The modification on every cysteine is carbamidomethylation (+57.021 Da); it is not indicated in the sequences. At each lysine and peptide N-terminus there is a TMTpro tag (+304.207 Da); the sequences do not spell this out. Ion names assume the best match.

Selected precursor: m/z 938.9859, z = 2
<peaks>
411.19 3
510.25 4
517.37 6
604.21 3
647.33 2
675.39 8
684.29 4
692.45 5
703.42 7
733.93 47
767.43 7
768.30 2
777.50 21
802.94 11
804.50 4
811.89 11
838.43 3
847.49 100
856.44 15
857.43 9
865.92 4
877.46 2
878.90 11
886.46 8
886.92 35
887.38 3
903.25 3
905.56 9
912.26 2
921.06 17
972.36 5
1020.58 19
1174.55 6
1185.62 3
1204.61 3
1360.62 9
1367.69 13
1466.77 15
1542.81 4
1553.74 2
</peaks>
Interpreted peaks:
y4	411.19
y5 +V	510.25
y8 +PSY	857.43
y9 +D	972.36
y11 +TT	1174.55
y12 +W	1360.62
b2 +LV	517.37
b3 +W	703.42
b4 +T	804.50
b5 +T	905.56
b6 +D	1020.58
b8 +PS	1204.61
b9 +Y	1367.69
b10 +V	1466.77
b11 +S	1553.74
a3	675.39
a5	877.46
Matches:
1. LVWTTDPSYVSSAF - confident
Modifications: only the fixed ones
Elemental formula: C82[13C]7H130N16[15N]2O26
Mass error: -0.4 ppm
Intensity explained: 28%
Species: Streptomyces formicae
Measured neutral mass: 1875.957 Da

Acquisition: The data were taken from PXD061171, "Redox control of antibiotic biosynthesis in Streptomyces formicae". This sample is of Streptomyces formicae origin. Sample conditions: material: whole-cell biomass; medium: SFM agar; time: 5 days growth. Digestion was done with trypsin. Acquisition details: instrument Orbitrap Eclipse, fragmentation CID. MS2 resolution: low (0.5 m/z tolerance).